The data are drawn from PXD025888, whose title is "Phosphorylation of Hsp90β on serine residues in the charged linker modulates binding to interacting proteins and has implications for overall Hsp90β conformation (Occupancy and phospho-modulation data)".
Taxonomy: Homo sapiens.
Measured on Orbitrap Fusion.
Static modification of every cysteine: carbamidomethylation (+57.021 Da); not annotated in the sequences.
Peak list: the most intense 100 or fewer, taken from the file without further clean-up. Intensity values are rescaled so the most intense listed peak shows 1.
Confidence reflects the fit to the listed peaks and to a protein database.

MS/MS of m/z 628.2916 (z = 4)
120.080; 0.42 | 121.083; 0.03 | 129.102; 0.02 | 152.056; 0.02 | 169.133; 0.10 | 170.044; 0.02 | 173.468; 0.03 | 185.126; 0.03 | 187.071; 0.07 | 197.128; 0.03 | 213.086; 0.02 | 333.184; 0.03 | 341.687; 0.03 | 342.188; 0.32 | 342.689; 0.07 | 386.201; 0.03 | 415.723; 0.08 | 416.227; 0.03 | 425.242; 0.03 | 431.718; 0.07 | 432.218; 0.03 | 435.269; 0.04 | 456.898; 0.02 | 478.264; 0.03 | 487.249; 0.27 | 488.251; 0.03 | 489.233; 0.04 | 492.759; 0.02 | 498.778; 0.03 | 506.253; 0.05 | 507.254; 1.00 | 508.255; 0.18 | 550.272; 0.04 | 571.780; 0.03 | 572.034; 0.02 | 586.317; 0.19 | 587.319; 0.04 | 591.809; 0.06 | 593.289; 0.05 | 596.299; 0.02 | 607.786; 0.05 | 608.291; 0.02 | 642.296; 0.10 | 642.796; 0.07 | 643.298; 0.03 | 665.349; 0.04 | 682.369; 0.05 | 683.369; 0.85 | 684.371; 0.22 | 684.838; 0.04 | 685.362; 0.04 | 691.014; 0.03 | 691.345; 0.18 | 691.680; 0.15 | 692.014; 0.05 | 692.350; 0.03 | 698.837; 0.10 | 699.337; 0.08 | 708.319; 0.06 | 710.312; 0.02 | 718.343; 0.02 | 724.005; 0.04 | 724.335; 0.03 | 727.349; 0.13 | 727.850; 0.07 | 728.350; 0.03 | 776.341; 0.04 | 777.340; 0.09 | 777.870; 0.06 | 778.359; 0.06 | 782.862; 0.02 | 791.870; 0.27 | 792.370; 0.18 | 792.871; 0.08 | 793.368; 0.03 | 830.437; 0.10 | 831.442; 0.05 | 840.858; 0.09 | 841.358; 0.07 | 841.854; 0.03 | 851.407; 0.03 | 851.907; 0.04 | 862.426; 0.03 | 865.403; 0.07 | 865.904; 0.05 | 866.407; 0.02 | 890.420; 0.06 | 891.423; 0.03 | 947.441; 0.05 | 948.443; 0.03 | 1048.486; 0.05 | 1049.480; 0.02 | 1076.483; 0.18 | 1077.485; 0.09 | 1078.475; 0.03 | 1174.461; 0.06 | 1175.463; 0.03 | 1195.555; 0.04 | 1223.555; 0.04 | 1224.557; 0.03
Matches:
#1 R[Label:13C(6)15N(4)]GAPDPR[Label:13C(6)15N(4)]VDDDS[Phospho]LGEFPVTNSR[Label:13C(6)15N(4)], probability 0.99
Modifications: a heavy SILAC label on R1, a heavy SILAC label on R7, phosphorylation on S12 and a heavy SILAC label on R22 | Formula: C82[13C]18H159N20[15N]12O40P | Calculated mass: 2509.1377 Da | Error: -0.2 ppm | Share of listed intensity explained: 70% | Cleavages seen: 11 of 21 | Protein match: Zinc finger protein ubi-d4 (DPF2, Q92785) | Residues: 131-152 | Organism: Homo sapiens | Order not fixed by the main ion series: R1-D5, P6-D9, S12-G14, N20-S21
Assigned peaks: 507.254 b5 | 683.369 y6 | 120.080 imm F | 342.188 y6^2 | 791.870 b15-98^2 | 487.249 y4 | 684.371 y6 iso1 | 586.317 y5 | 508.255 b5 iso1 | 792.370 b15-98^2 iso1 | 727.349 b14-98^2 | 698.837 b13-98^2 | 830.437 y7 | 169.133 PV-28 internal | 840.858 b15^2 | 415.723 y7^2 | 792.871 b15-98^2 iso2 | 699.337 b13-98^2 iso1 | 841.358 b15^2 iso1 | 727.850 b14-98^2 iso1 | 865.403 b16-98^2 | 187.071 GE internal | 342.689 y6^2 iso1 | 708.319 PR[Label:13C(6)15N(4)]VDDD internal | 593.289 PR[Label:13C(6)15N(4)]VDD internal | 607.786 b11^2 | 865.904 b16-98^2 iso1 | 831.442 y7 iso1 | 776.341 b14^2 | 587.319 y5 iso1 | 550.272 b10^2 | 197.128 PV internal | 488.251 y4 iso1 | 841.854 b15^2 iso2 | 121.083 imm F iso1 | 386.201 y3 | 333.184 y6-18^2 | 478.264 DPR[Label:13C(6)15N(4)]V internal | 793.368 b15-98^2 iso3 | 185.126 y1 | 728.350 b14-98^2 iso2 | 416.227 y7^2 iso1 | 608.291 b11^2 iso1 | 213.086 PD internal | 866.407 b16-98^2 iso2 | 492.759 b9^2